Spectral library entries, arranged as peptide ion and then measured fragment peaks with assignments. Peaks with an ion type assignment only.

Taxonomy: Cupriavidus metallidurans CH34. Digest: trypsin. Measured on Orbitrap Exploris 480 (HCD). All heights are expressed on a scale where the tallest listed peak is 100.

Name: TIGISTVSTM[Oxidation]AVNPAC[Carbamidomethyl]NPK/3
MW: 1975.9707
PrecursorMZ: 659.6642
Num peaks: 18
169.10 7 internal PA
171.11 13 internal IG
187.11 9 internal VS
187.14 100 a2
201.12 7 internal IS
212.10 12 internal NP
215.14 36 b2
244.17 15 y2
272.16 21 b3
341.18 7 y3-NH3
343.67 8 y6^2+
358.21 11 y3
443.17 12 internal NPAC[Carbamidomethyl]
518.24 23 y4
555.32 6 b6-H2O
589.27 9 y5
686.33 59 y6
800.37 46 y7
Assignment confidence: 99%

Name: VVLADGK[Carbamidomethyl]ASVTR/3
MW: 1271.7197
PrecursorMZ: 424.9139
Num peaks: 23
157.13 22 internal LA-CO
171.15 100 a2
175.12 28 y1
185.13 13 internal LA
185.16 14 internal VL-CO
199.14 34 b2
213.16 8 internal VL
276.17 6 y2
300.16 5 internal LAD
359.71 9 y6^2+
375.23 6 y3
388.22 38 y7^2+
445.74 34 y8^2+
462.27 27 y4
472.25 7 y9-H2O^2+
481.26 30 y9^2+
515.29 9 y5-H2O
533.30 65 y5
537.80 21 y10^2+
718.42 9 y6
775.44 33 y7
890.47 34 y8
961.51 22 y9
Assignment confidence: 90%